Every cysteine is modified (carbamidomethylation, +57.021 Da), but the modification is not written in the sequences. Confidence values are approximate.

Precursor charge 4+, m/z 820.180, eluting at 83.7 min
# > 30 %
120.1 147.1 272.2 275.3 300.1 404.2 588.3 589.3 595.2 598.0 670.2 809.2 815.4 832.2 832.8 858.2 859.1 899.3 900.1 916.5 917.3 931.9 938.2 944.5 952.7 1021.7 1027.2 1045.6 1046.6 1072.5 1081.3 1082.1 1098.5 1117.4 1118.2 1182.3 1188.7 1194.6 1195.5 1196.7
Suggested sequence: KKPTPIQLN[Deamidated]PAPDGSAVNGTSSAETNLEALQK, 65%; KKPTPIQ[Deamidated]LNPAPDGSAVNGTSSAETNLEALQK, 10%; KKPTPIQLNPAPDGSAVN[Deamidated]GTSSAETNLEALQK, 5%; none of these, 20%
Observed mass: 3276.691 Da
What each peak is for the first candidate: 147.1 = y1 | 275.3 = y2 | 588.3 = y5 | 589.3 = y5 iso1 | 595.2 = b11(2+) | 809.2 = b16(2+) | 815.4 = y7 | 916.5 = y8 | 917.3 = y8 iso1 | 944.5 = b19(2+) | 1021.7 = b9 | 1045.6 = y9 | 1117.4 = b23(2+)

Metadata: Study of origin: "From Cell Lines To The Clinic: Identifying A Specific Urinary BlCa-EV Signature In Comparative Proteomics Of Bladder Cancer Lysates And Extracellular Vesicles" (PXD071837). Source species: Homo sapiens. Protease: trypsin. Instrument used: Orbitrap Eclipse. Fragmentation used: HCD. Fragment m/z values are accurate only to about 0.5.